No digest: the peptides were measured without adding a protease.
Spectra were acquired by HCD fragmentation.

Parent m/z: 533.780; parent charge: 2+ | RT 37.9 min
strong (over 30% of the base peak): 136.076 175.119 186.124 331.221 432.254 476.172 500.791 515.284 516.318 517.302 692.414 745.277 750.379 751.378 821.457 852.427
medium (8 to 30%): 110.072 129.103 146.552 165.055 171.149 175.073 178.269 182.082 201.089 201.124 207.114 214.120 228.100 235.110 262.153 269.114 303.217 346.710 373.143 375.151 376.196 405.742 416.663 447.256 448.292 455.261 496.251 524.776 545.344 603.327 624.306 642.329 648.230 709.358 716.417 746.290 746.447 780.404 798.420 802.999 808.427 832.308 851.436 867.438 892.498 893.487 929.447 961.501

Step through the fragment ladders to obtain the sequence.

For the precursor at m/z 533.780 in charge state 2+, the neutral mass is 1065.545 Da.

y ions read from the C-terminal end; the starting point is water plus a proton (19.018):
y1 175.119: +156.101 = R
y2 303.217: +128.098 = K
y3 432.254: +129.037 = E
y4 545.344: +113.090 = L/I
y5 692.414: +147.070 = F
y6 821.457: +129.043 = E
y7 892.498: +71.041 = A
End of the y ladder to MH+: 174.05 = possibly A + C, or S + S

The b ions, taken from the N-terminus, build up from a proton (1.007):
b2 175.073: +174.066 = possibly A + C, or S + S
b4 375.151: +200.078 = possibly A + E, or C + P

Combined: (174.066 Da)AEFLEKR. These steps give only the mass of each gap. I and L are not distinguished.

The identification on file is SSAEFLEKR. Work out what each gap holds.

SS weighs 174.064, for the gap of 174.066.
Total: 1065.545 Da calculated, 1065.545 Da from the precursor.

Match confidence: near certain
Matched peaks:
ion	m/z
b2	175.073
y1	175.119
b3-18	228.100
y2	303.217
y5^2	346.710
b4	375.151
y3	432.254
precursor-18^2	524.776
y4	545.344
y5	692.414
y6	821.457
y7	892.498